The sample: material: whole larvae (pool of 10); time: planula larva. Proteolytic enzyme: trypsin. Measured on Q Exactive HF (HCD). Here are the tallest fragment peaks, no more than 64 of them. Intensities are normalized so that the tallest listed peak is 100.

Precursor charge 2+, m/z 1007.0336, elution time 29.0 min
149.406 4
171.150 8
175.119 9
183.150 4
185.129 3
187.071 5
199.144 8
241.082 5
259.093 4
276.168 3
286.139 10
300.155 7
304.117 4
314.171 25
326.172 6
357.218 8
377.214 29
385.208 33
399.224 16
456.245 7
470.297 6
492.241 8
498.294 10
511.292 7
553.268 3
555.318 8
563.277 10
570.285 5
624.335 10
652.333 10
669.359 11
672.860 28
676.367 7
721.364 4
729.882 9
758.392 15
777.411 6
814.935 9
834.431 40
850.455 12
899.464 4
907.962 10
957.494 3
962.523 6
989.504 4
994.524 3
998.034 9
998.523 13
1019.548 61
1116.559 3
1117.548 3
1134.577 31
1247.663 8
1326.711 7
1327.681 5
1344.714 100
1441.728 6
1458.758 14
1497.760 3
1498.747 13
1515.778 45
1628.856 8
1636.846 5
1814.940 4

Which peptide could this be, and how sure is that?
{"VVDALGNPIDGKGTLADTTR": "almost certain"}

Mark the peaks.
y1 = 175.119; y2 = 276.168; y3 = 377.214; y4 = 492.241; y5 = 563.277; y6 = 676.367; y7 = 777.411; y8 = 834.431; y9 = 962.523; y10 = 1019.548; y11 = 1134.577; y12 = 1247.663; y12++ = 624.335; y13 = 1344.714; y13++ = 672.860; y14 = 1458.758; y14++ = 729.882; y15 = 1515.778; y15++ = 758.392; y16 = 1628.856; y16++ = 814.935; y17++ = 850.455; y18 = 1814.940; y18++ = 907.962; y19++ = 957.494; b2 = 199.144; b3 = 314.171; b4 = 385.208; b5 = 498.294; b6 = 555.318; b7 = 669.359; b10 = 994.524; b17 = 1636.846; y11-H2O = 1116.559; y11-NH3 = 1117.548; y13-H2O = 1326.711; y13-NH3 = 1327.681; y14-NH3 = 1441.728; y14-NH3++ = 721.364; y15-H2O = 1497.760; y15-NH3 = 1498.747; b7-NH3 = 652.333; a2 = 171.150; a5 = 470.297; precursor-H2O++ = 998.034; precursor-NH3++ = 998.523; internal-AL = 185.129; internal-DA = 187.071; internal-VDA = 286.139; internal-DAL = 300.155; internal-PID = 326.172; internal-VDAL = 399.224

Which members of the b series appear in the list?
b2, b3, b4, b5, b6, b7, b10 and b17.

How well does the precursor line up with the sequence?
The m/z should be 1007.0342 in theory, so the error is -0.6 ppm.

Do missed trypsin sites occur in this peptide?
Missed sites: 1, after K12.

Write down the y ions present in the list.
y1, y2, y3, y4, y5, y6, y7, y8, y9, y10, y11, y12, y13, y14, y15, y16, y17, y18 and y19.